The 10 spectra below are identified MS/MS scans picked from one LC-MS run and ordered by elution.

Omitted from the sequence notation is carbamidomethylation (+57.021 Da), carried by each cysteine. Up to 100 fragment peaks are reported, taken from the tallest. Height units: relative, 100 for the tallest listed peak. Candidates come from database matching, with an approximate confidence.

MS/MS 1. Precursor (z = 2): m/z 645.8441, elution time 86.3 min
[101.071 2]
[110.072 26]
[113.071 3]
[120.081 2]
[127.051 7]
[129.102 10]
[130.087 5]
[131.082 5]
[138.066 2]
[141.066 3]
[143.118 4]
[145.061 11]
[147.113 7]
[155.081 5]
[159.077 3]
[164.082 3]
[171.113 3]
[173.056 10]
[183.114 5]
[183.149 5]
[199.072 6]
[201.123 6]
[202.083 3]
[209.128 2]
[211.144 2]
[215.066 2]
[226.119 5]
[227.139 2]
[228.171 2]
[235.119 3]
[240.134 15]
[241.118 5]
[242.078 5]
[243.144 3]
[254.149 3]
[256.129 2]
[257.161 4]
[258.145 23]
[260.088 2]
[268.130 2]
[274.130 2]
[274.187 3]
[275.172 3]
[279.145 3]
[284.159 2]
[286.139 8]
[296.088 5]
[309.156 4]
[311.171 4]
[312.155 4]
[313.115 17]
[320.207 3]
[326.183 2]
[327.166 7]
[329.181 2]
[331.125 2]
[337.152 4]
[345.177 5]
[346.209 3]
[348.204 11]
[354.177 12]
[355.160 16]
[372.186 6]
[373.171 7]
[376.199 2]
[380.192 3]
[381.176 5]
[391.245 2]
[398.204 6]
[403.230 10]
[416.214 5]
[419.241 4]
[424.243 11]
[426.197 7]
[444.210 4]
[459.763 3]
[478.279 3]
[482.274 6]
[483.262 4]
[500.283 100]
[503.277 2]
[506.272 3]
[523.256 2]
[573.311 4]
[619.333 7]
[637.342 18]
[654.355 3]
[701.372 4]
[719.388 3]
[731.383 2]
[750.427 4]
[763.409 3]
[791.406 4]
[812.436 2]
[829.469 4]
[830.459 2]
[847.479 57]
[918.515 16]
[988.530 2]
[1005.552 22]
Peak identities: 147.11 is y1 +K; 275.17 is y2 +Q; 346.21 is y3 +A; 403.23 is y4 +G; 500.28 is y5 +P; 637.34 is y6 +H; 750.43 is y7 +L; 847.48 is y8 +P; 424.24 is y8++; 918.52 is y9 +A; 459.76 is y9++; 1005.55 is y10 +S; 503.28 is y10++; 173.06 is b2 +N(deam)G; 286.14 is b3 +L; 373.17 is b4 +S; 444.21 is b5 +A; 791.41 is b8 +PLH; 129.10 is y1-H2O; 130.09 is y1-NH3; 257.16 is y2-H2O; 329.18 is y3-NH3; 830.46 is y8-NH3; 988.53 is y10-NH3; 268.13 is b3-H2O; 355.16 is b4-H2O; 426.20 is b5-H2O; 523.26 is b6-H2O; 145.06 is a2; 258.15 is a3; 345.18 is a4; 416.21 is a5; 763.41 is a8; 131.08 is int SA-CO; 141.07 is int SA-H2O; 143.12 is int GL-CO; 155.08 is int PG; 159.08 is int SA; 171.11 is int GL; 183.11 is int LS-H2O; 183.15 is int PL-CO; 201.12 is int LS; 211.14 is int PL; 226.12 is int PGA; 235.12 is int HP; 256.13 is int SAP; 348.20 is int PLH; 354.18 is int PGAQ; 419.24 is int APLH; 573.31 is int PLHPGA; 101.07 is immonium Q; 110.07 is immonium H
Top candidate: N(deam)GLSAPLHPGAQK
Assignment confidence: high
Other contenders: none
Mass error: +0.7 ppm | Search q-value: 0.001 | Measured neutral mass: 1289.674 Da

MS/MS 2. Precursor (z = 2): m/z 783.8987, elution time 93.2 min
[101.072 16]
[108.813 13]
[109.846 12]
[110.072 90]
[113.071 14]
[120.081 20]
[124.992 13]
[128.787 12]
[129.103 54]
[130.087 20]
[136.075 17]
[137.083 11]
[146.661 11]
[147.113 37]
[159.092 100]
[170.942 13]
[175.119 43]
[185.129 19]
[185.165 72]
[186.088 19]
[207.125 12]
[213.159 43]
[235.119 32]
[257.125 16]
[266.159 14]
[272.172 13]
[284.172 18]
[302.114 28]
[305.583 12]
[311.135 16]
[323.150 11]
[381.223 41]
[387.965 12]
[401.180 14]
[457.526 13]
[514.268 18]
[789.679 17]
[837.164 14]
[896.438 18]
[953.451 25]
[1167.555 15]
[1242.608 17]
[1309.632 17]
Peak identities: 147.11 is y1 +K; 284.17 is y2 +H; 381.22 is y3 +P; 896.44 is y7; 953.45 is y8 +G; 1167.56 is y10 +DV; 213.16 is b2 +IV; 514.27 is b4 +WD; 129.10 is y1-H2O; 130.09 is y1-NH3; 266.16 is y2-H2O; 185.17 is a2; 207.13 is int PH-CO; 235.12 is int PH; 302.11 is int WD; 401.18 is int VWD; 101.07 is immonium Q; 110.07 is immonium H; 136.08 is immonium Y; 159.09 is immonium W
Top candidate: IVWDVGHQSYPHK via the M+1 peak
Assignment confidence: high
Other contenders: none
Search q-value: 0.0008 | Measured neutral mass: 1565.783 Da (M+1 peak)

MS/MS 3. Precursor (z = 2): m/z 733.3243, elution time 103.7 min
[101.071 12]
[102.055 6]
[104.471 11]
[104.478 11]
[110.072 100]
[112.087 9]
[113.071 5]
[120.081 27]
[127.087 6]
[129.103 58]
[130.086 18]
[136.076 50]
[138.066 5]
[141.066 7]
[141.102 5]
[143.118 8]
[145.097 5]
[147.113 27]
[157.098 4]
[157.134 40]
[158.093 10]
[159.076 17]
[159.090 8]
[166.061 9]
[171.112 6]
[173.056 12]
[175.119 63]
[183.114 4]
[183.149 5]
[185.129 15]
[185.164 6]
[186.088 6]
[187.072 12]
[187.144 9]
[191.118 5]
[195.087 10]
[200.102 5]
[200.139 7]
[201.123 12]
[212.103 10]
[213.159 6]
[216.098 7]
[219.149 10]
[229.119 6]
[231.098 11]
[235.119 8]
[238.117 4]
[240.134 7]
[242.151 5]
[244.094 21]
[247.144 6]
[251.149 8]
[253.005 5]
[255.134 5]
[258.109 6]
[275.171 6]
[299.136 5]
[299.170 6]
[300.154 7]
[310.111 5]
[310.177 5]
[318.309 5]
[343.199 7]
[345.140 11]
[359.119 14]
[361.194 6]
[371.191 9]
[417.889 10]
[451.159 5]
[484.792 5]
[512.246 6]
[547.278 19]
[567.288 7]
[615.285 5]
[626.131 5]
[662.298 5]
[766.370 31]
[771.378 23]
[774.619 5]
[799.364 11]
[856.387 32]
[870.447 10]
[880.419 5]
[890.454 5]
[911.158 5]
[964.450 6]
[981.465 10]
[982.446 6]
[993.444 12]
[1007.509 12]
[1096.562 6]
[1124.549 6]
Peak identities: 175.12 is y1 +R; 361.19 is y2 +W; 547.28 is y3 +W; 662.30 is y4 +D; 799.36 is y5 +H; 856.39 is y6 +G; 993.44 is y7 +H; 173.06 is b2 +DG; 244.09 is b3 +A; 359.12 is b4 +D; 158.09 is y1-NH3; 216.10 is a3; 300.15 is int ADL; 110.07 is immonium H; 112.09 is immonium R-NH3; 159.09 is immonium W
Top candidate: DGADLHGHDWWR via the M+1 peak
Assignment confidence: high
Other contenders: none
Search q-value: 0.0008 | Measured neutral mass: 1464.634 Da (M+1 peak)

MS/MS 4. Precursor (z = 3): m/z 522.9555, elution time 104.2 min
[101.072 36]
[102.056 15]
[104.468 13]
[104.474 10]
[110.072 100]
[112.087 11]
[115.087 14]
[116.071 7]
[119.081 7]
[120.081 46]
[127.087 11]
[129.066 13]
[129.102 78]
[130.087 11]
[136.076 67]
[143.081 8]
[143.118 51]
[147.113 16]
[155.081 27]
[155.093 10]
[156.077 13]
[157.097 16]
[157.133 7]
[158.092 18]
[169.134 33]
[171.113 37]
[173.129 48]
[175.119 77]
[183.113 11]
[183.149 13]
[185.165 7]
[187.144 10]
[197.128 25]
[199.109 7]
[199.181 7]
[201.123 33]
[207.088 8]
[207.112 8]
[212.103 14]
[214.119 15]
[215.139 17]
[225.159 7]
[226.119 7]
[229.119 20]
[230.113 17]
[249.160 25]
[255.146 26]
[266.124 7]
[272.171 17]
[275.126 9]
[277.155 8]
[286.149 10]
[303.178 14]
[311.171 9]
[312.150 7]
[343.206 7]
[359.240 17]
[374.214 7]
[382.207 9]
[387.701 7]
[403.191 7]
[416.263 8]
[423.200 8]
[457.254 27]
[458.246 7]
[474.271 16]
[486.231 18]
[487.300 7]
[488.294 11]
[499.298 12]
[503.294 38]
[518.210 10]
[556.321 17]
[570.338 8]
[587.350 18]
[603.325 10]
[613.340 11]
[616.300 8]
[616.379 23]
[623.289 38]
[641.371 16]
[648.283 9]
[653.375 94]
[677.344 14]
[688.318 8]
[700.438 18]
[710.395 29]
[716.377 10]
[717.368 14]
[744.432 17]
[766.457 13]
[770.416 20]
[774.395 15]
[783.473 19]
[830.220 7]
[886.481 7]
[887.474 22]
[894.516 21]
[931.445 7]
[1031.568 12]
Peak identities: 175.12 is y1 +R; 272.17 is y2 +P; 343.21 is y3 +A; 457.25 is y4 +N; 556.32 is y5 +V; 653.38 is y6 +P; 766.46 is y7 +I; 894.52 is y8 +Q; 1031.57 is y9 +H; 171.11 is b2 +LG; 158.09 is y1-NH3; 255.15 is y2-NH3; 143.12 is a2; 311.17 is int PVN; 382.21 is int PVNA; 423.20 is int GIN(deam)H; 518.21 is int N(deam)HHQ; 101.07 is immonium Q; 110.07 is immonium H; 112.09 is immonium R-NH3
Top candidate: LGIN(deam)HHQIPVNAPR
Assignment confidence: fairly high
Other contenders: none
Mass error: +1.3 ppm | Measured neutral mass: 1565.845 Da

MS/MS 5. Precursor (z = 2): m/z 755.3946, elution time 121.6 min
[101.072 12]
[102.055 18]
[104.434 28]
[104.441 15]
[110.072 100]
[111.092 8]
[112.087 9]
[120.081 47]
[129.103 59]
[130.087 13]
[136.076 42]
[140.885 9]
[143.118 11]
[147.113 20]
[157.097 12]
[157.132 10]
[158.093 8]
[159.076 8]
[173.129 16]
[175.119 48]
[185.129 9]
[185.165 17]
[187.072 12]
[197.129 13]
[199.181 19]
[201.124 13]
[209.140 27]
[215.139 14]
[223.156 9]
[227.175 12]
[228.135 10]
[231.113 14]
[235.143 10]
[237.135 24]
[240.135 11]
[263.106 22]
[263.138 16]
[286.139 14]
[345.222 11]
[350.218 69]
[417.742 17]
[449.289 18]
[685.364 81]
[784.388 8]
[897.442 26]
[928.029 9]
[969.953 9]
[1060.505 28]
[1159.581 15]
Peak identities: 175.12 is y1 +R; 345.22 is y3 +LG; 685.36 is y6 +PNE; 897.44 is y8 +PD; 1060.51 is y9 +Y; 1159.58 is y10 +V; 350.22 is b3 +LVH; 449.29 is b4 +V; 158.09 is y1-NH3; 185.17 is a2; 209.14 is int VH-CO; 235.14 is int VY-CO; 237.14 is int VH; 263.14 is int VY; 102.06 is immonium E; 110.07 is immonium H; 112.09 is immonium R-NH3; 136.08 is immonium Y
Top candidate: LVHVYPDPNELGR via the M+1 peak
Assignment confidence: high
Other contenders: none
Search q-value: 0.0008 | Measured neutral mass: 1508.775 Da (M+1 peak)

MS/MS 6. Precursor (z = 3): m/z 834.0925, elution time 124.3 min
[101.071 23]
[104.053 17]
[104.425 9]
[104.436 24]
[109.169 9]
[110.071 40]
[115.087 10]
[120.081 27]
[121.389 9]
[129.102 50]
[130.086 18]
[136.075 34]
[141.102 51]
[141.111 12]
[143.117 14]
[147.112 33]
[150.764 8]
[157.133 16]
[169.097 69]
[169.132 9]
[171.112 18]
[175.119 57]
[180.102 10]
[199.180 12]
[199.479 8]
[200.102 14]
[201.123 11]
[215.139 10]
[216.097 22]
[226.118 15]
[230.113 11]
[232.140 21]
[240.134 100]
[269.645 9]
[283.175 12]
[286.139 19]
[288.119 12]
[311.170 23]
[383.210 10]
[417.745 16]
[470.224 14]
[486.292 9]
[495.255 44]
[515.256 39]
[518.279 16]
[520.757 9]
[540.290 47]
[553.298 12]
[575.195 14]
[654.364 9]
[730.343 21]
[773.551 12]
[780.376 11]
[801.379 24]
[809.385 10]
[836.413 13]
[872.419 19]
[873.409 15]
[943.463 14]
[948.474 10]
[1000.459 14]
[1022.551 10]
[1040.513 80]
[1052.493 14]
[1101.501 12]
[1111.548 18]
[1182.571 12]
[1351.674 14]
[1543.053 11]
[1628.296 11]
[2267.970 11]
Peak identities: 175.12 is y1 +R; 232.14 is y2 +G; 515.26 is y5 +PGE; 730.34 is y7 +SQ; 801.38 is y8 +A; 872.42 is y9 +A; 943.46 is y10 +A; 1040.51 is y11 +P; 520.76 is y11++; 1111.55 is y12 +A; 1182.57 is y13 +A; 553.30 is b6; 157.13 is a2; 230.11 is int AAS; 240.13 is int APA; 311.17 is int APAA; 470.22 is int PAAET; 495.26 is int PPTAQ; 101.07 is immonium Q
Top candidate: LAPAAETPPTAQPAAAPAAASQPGEGR via the M+2 peak
Assignment confidence: fairly high
Other contenders: none
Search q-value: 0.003 | Measured neutral mass: 2499.256 Da (M+2 peak)

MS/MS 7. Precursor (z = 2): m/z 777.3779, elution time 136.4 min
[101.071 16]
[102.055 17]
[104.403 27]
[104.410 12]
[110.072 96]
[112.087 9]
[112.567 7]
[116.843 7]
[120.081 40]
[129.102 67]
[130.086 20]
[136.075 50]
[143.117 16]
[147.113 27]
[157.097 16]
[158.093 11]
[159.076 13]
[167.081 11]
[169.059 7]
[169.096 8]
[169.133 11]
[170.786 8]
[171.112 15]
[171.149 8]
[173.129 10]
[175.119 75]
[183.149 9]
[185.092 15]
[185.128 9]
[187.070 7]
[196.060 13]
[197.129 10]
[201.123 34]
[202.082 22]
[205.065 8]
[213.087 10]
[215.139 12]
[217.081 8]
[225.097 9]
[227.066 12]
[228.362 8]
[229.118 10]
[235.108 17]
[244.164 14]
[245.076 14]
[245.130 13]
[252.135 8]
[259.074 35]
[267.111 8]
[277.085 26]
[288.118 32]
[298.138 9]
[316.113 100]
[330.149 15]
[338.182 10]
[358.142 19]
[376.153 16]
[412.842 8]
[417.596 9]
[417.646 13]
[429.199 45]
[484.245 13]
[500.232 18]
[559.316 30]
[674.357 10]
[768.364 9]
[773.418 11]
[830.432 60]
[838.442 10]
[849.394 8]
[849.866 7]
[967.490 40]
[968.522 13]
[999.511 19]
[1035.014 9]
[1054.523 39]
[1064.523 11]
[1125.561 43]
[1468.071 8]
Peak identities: 175.12 is y1 +R; 559.32 is y5; 674.36 is y6 +D; 773.42 is y7 +V; 830.43 is y8 +G; 967.49 is y9 +H; 484.25 is y9++; 1054.52 is y10 +S; 1125.56 is y11 +A; 245.08 is b2 +(fo)-TD; 316.11 is b3 +A; 429.20 is b4 +I; 500.23 is b5 +A; 158.09 is y1-NH3; 227.07 is b2-H2O; 102.06 is a1; 217.08 is a2; 288.12 is a3; 768.36 is p-H2O++; 129.10 is int GV-CO; 157.10 is int GV; 159.08 is int AS; 185.13 is int AI; 187.07 is int DA; 225.10 is int SH; 110.07 is immonium H; 112.09 is immonium R-NH3
Top candidate: (fo)-TDAIASHGVDAAIER
Assignment confidence: fairly high
Other contenders: none
Mass error: -4.4 ppm | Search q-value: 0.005 | Measured neutral mass: 1552.741 Da

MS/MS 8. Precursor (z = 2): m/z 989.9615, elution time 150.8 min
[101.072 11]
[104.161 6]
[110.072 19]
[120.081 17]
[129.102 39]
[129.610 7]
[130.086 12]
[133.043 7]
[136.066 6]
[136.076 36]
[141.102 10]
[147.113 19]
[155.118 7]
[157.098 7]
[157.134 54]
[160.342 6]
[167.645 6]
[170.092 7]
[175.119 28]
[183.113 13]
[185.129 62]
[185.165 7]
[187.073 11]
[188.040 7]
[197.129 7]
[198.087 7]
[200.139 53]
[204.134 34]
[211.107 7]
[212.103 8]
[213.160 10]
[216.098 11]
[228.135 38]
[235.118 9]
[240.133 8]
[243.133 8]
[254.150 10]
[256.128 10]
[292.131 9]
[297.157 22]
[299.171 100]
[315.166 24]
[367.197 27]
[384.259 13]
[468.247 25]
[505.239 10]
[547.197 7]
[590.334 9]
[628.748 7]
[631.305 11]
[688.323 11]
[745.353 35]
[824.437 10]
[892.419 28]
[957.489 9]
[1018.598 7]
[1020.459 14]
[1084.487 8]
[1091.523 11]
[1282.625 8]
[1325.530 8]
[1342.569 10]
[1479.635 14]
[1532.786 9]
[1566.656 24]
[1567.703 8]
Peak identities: 147.11 is y1 +K; 204.13 is y2 +G; 367.20 is y3 +Y; 468.25 is y4 +T; 631.31 is y5 +Y; 688.32 is y6 +G; 745.35 is y7 +G; 892.42 is y8 +F; 1091.52 is y10 +AQ; 1479.64 is y14; 1566.66 is y15 +S; 185.13 is b2 +AI; 299.17 is b3 +N; 129.10 is y1-H2O; 130.09 is y1-NH3; 157.13 is a2; 200.14 is int IN-CO; 228.14 is int IN; 297.16 is int NIS-H2O; 315.17 is int NIS; 101.07 is immonium Q; 120.08 is immonium F; 133.04 is immonium C(cam); 136.08 is immonium Y
Top candidate: AINISGGCNAQFGGYTYGK via the M+1 peak
Assignment confidence: high
Other contenders: none
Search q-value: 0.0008 | Measured neutral mass: 1977.908 Da (M+1 peak)

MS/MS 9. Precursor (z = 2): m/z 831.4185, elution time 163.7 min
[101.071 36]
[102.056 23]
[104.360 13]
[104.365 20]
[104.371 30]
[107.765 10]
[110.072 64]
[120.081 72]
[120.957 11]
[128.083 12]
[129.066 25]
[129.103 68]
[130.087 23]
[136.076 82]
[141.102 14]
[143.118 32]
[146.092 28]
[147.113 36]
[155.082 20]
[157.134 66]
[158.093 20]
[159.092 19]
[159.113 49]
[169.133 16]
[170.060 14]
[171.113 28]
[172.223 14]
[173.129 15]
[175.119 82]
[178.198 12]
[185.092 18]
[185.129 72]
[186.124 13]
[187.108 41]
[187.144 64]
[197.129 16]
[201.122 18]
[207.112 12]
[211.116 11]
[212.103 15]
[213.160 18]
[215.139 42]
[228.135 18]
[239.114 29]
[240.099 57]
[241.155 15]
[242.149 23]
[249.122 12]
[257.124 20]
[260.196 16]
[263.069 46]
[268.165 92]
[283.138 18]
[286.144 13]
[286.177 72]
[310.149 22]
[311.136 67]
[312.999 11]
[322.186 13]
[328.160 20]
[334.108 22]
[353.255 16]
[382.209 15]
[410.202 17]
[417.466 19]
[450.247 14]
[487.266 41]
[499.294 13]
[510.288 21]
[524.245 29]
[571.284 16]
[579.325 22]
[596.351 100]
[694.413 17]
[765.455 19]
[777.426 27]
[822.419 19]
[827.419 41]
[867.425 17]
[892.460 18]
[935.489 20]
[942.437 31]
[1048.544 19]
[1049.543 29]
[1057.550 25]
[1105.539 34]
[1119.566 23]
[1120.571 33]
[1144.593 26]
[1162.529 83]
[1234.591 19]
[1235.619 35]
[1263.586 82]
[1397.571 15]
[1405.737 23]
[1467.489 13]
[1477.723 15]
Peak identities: 175.12 is y1 +R; 322.19 is y2 +F; 450.25 is y3 +Q; 777.43 is y6 +EVV; 892.46 is y7 +D; 1048.54 is y9 +GV; 1119.57 is y10 +A; 1234.59 is y11 +D; 257.12 is b2 +QQ; 328.16 is b3 +A; 158.09 is y1-NH3; 487.27 is y8-H2O++; 239.11 is b2-H2O; 240.10 is b2-NH3; 310.15 is b3-H2O; 311.14 is b3-NH3; 410.20 is b4-NH3; 524.25 is b5-H2O; 101.07 is a1; 822.42 is p-NH3++; 228.14 is int AGV; 102.06 is immonium E; 120.08 is immonium F; 1049.54 is y9 M+1; 1120.57 is y10 M+1
Top candidate: QQAVDAGVDEVVQFR via the M+1 peak
Assignment confidence: high
Other contenders: none
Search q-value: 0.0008 | Measured neutral mass: 1660.822 Da (M+1 peak)

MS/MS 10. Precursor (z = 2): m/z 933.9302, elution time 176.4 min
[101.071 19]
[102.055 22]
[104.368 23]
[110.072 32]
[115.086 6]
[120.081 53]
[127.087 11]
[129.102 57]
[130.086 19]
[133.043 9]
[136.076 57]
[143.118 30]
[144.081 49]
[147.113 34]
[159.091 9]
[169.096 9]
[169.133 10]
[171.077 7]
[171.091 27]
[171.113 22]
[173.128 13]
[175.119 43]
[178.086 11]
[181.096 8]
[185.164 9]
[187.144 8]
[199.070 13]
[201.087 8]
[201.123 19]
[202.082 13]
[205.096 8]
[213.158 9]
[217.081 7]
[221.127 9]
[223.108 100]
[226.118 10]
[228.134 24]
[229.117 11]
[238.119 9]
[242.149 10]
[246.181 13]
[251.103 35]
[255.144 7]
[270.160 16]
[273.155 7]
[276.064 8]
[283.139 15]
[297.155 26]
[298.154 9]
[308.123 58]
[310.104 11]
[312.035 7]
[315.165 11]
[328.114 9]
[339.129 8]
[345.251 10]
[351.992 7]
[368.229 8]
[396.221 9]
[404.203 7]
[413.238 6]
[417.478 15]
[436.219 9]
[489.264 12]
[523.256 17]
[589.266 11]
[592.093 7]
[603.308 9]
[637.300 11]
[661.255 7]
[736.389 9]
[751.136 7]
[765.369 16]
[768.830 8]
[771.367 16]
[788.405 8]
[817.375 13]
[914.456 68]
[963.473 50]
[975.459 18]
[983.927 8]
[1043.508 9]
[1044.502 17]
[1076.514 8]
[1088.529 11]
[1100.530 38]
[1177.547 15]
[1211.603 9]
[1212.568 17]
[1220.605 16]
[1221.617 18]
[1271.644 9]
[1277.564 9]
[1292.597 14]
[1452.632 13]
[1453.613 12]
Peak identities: 147.11 is y1 +K; 436.22 is y4 +SMA; 523.26 is y5 +S; 771.37 is y7 +TF; 975.46 is y9 +GF; 1076.51 is y10 +T; 1177.55 is y11 +T; 1292.60 is y12 +D; 1452.63 is y13 +C; 171.11 is b2 +LG; 228.13 is b3 +G; 315.17 is b4 +S; 129.10 is y1-H2O; 130.09 is y1-NH3; 201.12 is y2-NH3; 297.16 is b4-H2O; 396.22 is b5-H2O; 143.12 is a2; 202.08 is int GGS; 120.08 is immonium F; 133.04 is immonium C(cam)
Top candidate: LGGSVCDTTGFTFSSMAK via the M+1 peak
Assignment confidence: high
Other contenders: none
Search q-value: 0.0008 | Measured neutral mass: 1865.846 Da (M+1 peak)

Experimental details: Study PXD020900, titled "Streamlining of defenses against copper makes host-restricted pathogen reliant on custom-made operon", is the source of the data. The material is from Bordetella bronchiseptica. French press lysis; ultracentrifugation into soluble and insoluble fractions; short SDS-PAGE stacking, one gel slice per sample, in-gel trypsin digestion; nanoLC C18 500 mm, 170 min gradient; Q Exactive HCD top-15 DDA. Conditions of this sample: material: cells; medium: Stainer-Scholte medium. Digestion of the proteins employed trypsin. Measurements were performed with Q Exactive as the instrument.